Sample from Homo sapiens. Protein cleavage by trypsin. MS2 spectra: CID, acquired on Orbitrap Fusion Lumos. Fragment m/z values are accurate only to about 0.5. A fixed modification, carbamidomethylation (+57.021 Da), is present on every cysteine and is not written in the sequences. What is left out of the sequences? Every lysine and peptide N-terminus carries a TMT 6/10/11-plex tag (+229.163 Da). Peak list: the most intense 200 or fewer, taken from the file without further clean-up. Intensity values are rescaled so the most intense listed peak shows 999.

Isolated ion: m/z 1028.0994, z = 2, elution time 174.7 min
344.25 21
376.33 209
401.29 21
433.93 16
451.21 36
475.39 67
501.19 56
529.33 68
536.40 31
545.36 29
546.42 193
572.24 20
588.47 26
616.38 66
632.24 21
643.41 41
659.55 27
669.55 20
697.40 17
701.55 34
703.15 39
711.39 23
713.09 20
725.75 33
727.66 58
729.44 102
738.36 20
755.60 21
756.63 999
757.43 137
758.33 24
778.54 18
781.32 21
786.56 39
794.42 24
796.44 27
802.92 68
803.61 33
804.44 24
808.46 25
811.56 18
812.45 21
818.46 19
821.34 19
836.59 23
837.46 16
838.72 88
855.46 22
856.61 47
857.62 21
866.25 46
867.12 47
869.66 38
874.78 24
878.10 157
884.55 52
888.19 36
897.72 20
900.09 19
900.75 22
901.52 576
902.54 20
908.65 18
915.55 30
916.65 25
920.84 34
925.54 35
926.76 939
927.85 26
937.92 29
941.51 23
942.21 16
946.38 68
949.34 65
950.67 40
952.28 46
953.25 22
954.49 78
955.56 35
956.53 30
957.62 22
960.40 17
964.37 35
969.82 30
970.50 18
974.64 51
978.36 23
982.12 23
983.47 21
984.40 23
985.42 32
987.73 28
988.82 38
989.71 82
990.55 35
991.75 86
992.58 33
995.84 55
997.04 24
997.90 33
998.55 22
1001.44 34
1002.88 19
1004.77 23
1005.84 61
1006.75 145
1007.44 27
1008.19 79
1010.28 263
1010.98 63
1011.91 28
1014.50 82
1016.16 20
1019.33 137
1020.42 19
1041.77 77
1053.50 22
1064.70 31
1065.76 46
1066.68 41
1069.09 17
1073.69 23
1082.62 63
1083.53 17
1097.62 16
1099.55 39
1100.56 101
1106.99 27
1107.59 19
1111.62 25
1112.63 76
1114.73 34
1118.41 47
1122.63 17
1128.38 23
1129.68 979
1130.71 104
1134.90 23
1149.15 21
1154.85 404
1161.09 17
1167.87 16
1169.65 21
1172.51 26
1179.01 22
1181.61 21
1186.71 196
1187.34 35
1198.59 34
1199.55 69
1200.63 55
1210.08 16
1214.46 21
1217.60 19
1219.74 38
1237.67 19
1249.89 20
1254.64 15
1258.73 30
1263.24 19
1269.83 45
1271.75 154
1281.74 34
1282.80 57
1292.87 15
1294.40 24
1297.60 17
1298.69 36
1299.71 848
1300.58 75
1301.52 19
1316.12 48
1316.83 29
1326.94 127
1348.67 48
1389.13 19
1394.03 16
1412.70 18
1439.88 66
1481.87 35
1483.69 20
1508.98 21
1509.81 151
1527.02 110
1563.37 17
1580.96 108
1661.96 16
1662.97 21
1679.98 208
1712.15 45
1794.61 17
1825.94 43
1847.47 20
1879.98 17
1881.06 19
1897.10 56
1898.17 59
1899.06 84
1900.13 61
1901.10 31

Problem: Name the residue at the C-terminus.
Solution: Lysine, written K.

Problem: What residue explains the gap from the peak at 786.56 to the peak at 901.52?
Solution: A gap of 114.96 fits aspartate (D), residue mass 115.03.

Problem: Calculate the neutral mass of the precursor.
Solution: First m/z − 1.00728, then × 2: 2054.184 Da.

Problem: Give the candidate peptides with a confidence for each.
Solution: NGQSLGDLDGIPIAVK
Estimated confidence: confident

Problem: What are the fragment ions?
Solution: 756.63 -> y5, 1129.68 -> b9, 926.76 -> y7, 1299.71 -> b11, 901.52 -> b7, 1154.85 -> y9, 376.33 -> y1, 1679.98 -> b15, 1186.71 -> b10, 546.42 -> y3, 1271.75 -> a11, 1509.81 -> b13, 1019.33 -> prec-H2O^2+, 757.43 -> y5 M+1, 1326.94 -> y11, 1527.02 -> y13, 1580.96 -> b14, 1130.71 -> b9 M+1, 729.44 -> b5, 1014.50 -> b8, 1041.77 -> y8, 1112.63 -> b9-NH3, 1300.58 -> b11 M+1, 529.33 -> b3, 475.39 -> y2, 1439.88 -> y12, 616.38 -> b4, 1282.80 -> b11-NH3, 884.55 -> b7-NH3, 1269.83 -> y10, 1712.15 -> y15, 786.56 -> b6, 869.66 -> y6, 701.55 -> a5, 1281.74 -> b11-H2O, 659.55 -> y4, 927.85 -> y7 M+1, 588.47 -> a4, 1111.62 -> b9-H2O, 344.25 -> b1, 1169.65 -> b10-NH3, 401.29 -> b2, 1508.98 -> y13-H2O, 1662.97 -> b15-NH3, 902.54 -> b7 M+1

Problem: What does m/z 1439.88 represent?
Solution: What appears at m/z 1439.88 is y12, namely the last 12 residues (LGDLDGIPIAVK), charge 1+.

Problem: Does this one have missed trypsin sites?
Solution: No missed cleavages.